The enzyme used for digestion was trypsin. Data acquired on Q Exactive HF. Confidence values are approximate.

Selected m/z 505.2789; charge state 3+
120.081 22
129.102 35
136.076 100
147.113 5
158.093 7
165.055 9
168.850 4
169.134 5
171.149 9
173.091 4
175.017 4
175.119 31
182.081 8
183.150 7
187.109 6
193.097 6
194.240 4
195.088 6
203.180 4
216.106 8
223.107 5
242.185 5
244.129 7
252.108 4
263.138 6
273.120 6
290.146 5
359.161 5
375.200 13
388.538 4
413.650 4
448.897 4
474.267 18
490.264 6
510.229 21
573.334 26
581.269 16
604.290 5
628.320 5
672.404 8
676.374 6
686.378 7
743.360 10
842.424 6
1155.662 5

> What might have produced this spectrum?
LKDDGVDVVVVAER
Posterior probability: 99%
Close rivals: none

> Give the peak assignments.
y1-NH3 (158.09) | y1 (175.12) | b2 (242.19) | y3 (375.20) | y4 (474.27) | y5 (573.33) | y6 (672.40) | b7 (743.36) | b8 (842.42)

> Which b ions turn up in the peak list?
b2, b7 and b8.